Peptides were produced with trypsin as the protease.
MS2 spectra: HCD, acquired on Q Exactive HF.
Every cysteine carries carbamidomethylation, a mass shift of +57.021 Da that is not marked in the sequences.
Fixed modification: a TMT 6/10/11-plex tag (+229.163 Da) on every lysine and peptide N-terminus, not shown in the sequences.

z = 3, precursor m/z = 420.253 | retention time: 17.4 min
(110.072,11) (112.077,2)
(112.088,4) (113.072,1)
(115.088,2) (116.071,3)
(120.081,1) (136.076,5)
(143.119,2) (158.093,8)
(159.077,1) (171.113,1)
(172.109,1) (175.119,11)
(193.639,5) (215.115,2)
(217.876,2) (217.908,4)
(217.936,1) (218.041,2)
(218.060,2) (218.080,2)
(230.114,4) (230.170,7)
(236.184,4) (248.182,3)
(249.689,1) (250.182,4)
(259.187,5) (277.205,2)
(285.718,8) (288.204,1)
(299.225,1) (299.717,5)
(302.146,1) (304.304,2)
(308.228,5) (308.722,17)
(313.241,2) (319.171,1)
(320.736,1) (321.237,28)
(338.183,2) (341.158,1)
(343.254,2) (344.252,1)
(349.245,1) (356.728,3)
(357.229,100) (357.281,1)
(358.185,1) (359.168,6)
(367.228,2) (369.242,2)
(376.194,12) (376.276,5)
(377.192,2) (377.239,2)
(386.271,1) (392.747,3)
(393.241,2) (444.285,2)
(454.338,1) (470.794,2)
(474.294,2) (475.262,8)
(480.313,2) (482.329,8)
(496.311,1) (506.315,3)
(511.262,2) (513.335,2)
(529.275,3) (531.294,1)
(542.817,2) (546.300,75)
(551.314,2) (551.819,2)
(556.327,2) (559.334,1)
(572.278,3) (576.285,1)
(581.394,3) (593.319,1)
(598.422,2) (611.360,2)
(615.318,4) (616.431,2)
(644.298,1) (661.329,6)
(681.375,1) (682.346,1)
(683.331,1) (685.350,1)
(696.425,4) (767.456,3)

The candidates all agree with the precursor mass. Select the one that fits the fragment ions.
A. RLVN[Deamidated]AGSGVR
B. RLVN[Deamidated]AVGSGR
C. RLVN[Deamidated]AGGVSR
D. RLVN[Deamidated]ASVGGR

Option: B; peptide: RLVN[Deamidated]AVGSGR. Counting the matched b and y ions gives 12 for A, 15 for B, 12 for C and 12 for D.

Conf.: 0.99
Ions assigned: 175.119 is y(1); 319.171 is y(3); 376.194 is y(4); 475.262 is y(5); 546.300 is y(6); 661.329 is y(7); 386.271 is b(1); 193.639 is b(1) 2+; 250.182 is b(2) 2+; 598.422 is b(3); 299.717 is b(3) 2+; 357.229 is b(4) 2+; 392.747 is b(5) 2+; 470.794 is b(7) 2+; 542.817 is b(9) 2+; 158.093 is y(1)-NH3; 215.115 is y(2)-NH3; 302.146 is y(3)-NH3; 358.185 is y(4)-H2O; 359.168 is y(4)-NH3; 529.275 is y(6)-NH3; 644.298 is y(7)-NH3; 482.329 is b(2)-NH3; 581.394 is b(3)-NH3; 696.425 is b(4)-NH3; 767.456 is b(5)-NH3; 143.119 is int. AV-CO; 171.113 is int. AV; 112.088 is Imm-R-NH3; 230.170 is cleaved tag